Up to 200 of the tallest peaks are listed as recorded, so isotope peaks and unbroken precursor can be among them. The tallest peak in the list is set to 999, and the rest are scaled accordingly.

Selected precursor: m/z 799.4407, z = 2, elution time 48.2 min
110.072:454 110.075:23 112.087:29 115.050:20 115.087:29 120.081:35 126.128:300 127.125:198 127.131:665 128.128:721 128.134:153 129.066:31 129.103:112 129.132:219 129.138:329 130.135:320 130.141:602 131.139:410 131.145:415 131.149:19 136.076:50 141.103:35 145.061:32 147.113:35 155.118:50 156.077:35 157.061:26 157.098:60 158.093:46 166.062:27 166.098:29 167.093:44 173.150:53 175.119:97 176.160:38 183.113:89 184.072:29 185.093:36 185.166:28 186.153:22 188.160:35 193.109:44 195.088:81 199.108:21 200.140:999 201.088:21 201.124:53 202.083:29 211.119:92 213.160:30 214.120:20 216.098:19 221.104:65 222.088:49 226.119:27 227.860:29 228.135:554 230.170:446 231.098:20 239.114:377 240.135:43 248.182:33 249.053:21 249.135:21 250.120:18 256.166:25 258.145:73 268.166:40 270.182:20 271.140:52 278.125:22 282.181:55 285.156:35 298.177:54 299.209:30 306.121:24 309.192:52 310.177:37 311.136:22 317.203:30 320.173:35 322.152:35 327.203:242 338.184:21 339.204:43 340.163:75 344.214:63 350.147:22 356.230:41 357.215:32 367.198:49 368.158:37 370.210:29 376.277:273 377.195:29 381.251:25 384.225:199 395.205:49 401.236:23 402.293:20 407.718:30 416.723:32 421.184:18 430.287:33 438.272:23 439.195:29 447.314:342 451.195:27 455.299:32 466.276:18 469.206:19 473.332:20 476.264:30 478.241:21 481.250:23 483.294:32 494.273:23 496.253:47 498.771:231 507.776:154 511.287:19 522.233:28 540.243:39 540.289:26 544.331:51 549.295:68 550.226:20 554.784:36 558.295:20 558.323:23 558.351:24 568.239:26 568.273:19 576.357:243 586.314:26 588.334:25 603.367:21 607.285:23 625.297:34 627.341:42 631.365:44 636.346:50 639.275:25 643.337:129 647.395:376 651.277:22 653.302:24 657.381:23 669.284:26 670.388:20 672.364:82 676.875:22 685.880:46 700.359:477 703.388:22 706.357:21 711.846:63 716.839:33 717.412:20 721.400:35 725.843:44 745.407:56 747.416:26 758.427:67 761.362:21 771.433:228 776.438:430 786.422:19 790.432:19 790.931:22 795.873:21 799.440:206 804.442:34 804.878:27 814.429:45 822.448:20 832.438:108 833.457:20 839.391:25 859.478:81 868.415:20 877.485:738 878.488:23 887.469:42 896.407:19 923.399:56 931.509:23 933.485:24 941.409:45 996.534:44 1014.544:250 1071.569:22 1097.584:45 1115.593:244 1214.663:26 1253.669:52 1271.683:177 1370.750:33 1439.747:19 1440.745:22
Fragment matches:
  376.277 y1
  447.314 y2
  576.357 y3
  647.395 y4
  776.438 y5
  877.485 y6
  1014.544 y7
  507.776 y7++
  1115.593 y8
  558.295 y8++
  1214.663 y9
  1271.683 y10
  636.346 y10++
  1370.750 y11
  685.880 y11++
  228.135 b2
  327.203 b3
  384.225 b4
  483.294 b5
  721.400 b7
  822.448 b8
  430.287 y2-NH3
  558.351 y3-H2O
  758.427 y5-H2O
  859.478 y6-H2O
  996.534 y7-H2O
  498.771 y7-H2O++
  1097.584 y8-H2O
  549.295 y8-H2O++
  1253.669 y10-H2O
  627.341 y10-H2O++
  676.875 y11-H2O++
  309.192 b3-H2O
  310.177 b3-NH3
  367.198 b4-NH3
  703.388 b7-H2O
  804.442 b8-H2O
  933.485 b9-H2O
  200.140 a2
  299.209 a3
  356.230 a4
  455.299 a5
  790.432 precursor-H2O++
  790.931 precursor-NH3++
  799.440 precursor++
  129.103 internal VG-CO
  157.098 internal VG
  183.113 internal VT-H2O
  185.166 internal LV-CO
  201.088 internal EA
  201.124 internal VT
  211.119 internal TH-CO
  213.160 internal LV
  221.104 internal TH-H2O
  231.098 internal TE
  239.114 internal TH
  240.135 internal GVT-H2O
  256.166 internal VGV
  258.145 internal GVT
  270.182 internal LVG
  320.173 internal VTH-H2O
  322.152 internal THT-H2O
  338.184 internal VTH
  340.163 internal THT
  350.147 internal HTE-H2O
  357.215 internal VGVT
  368.158 internal HTE
  395.205 internal GVTH
  439.195 internal HTEA
  469.206 internal THTE
  110.072 H immonium
  230.170 tag ion
  126.128 tag reporter
  127.125 tag reporter
  127.131 tag reporter
  128.128 tag reporter
  128.134 tag reporter
  129.132 tag reporter
  129.138 tag reporter
  130.135 tag reporter
  130.141 tag reporter
  131.139 tag reporter
  131.145 tag reporter
  131.149 tag reporter
  878.488 y6 iso1
Possible identities: {"NLVGVTHTEAEAK(tmt)": "high"}
Elemental formula: C66[13C]4H117N18[15N]O23 | Mass error: -0.4 ppm | Intensity explained: 75% | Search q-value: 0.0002 | From protein: Cytochrome c1, heme protein, mitochondrial (Cyt-c1, Q9VRL0) | Organism: Drosophila melanogaster | Order not shown by the fragments: N1-L2

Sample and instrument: Material from Drosophila melanogaster was analysed. EdU pulse (about 10 min) or thymidine chase (30 min), formaldehyde fixation, click biotinylation, streptavidin capture; trypsin digestion, TMT10plex labelling, MudPIT LC-MS/MS on Exploris 480 (embryos) or Q Exactive HF (S2 cells), Proteome Discoverer search results. Recorded for this sample: extract: iPOND streptavidin pull-down of EdU-labelled nascent chromatin; multiplexed conditions: EdU pulse and thymidine chase replicates. Digestion was done with trypsin. Fragmentation type: HCD.